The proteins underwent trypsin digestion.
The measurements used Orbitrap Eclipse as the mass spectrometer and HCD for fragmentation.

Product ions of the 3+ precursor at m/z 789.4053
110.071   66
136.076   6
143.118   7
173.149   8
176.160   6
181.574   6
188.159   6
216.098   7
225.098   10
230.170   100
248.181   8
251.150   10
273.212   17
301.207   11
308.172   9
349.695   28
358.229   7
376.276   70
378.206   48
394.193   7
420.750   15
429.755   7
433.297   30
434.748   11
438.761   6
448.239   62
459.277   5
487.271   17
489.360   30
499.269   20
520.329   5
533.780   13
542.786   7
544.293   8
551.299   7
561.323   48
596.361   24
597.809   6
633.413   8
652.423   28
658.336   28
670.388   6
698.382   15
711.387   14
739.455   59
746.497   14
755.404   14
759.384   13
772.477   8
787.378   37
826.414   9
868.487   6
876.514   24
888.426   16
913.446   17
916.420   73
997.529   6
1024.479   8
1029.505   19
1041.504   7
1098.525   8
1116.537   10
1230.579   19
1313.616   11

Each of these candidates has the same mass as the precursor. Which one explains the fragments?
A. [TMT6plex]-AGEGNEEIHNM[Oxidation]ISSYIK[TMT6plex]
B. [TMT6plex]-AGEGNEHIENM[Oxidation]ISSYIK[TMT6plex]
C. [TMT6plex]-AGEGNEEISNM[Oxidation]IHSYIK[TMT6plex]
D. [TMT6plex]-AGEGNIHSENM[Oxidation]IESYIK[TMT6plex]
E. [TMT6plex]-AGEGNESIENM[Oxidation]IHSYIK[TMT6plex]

It's C: [TMT6plex]-AGEGNEEISNM[Oxidation]IHSYIK[TMT6plex]. Matched fragment ions of the b and y series: 12 for A, 10 for B, 16 for C, 11 for D and 14 for E.

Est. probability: 0.99
Ion assignments: 110.071 [immonium H], 136.076 [immonium Y], 225.098 [int. HS], 230.170 [whole tag], 251.150 [int. IH], 273.212 [a1], 301.207 [b1], 358.229 [b2], 376.276 [y1], 429.755 [y5-H2O++], 438.761 [y5++], 459.277 [a3], 487.271 [b3], 489.360 [y2], 544.293 [b4], 652.423 [y3], 658.336 [b5], 739.455 [y4], 759.384 [a6], 787.378 [b6], 876.514 [y5], 888.426 [a7], 916.420 [b7], 1029.505 [b8], 1098.525 [b9-H2O], 1116.537 [b9], 1230.579 [b10], 1313.616 [b11-CH4SO]